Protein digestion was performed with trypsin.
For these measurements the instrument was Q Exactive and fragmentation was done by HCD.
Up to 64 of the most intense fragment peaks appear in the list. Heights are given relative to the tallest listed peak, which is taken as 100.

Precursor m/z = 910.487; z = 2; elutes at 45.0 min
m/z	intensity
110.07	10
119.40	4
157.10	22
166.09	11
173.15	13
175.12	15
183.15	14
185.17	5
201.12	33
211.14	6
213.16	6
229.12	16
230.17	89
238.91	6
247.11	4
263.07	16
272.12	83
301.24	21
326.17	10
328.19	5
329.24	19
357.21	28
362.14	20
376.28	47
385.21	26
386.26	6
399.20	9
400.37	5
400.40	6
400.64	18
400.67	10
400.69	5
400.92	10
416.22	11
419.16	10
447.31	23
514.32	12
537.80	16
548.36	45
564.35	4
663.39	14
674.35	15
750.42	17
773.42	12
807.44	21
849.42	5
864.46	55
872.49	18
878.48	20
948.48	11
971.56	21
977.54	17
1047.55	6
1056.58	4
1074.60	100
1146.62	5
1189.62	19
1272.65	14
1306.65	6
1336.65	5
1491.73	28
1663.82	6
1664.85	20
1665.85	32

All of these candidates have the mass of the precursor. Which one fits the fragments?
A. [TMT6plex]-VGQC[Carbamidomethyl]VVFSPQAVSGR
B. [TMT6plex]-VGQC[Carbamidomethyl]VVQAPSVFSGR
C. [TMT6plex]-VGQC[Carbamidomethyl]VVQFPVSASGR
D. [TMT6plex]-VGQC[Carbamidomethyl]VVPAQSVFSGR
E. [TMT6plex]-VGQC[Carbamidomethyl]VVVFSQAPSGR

(E)
Count the b and y ions that match: 12 for A, 12 for B, 12 for C, 12 for D and 15 for E.

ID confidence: secure
Ion assignments:
175.12  y1
230.17  intact tag
301.24  a1
329.24  b1
386.26  b2
399.20  y4-NH3
416.22  y4
514.32  b3
674.35  b4
773.42  b5
849.42  y8
872.49  b6
948.48  y9
971.56  b7
1047.55  y10
1146.62  y11
1306.65  y12
1491.73  y14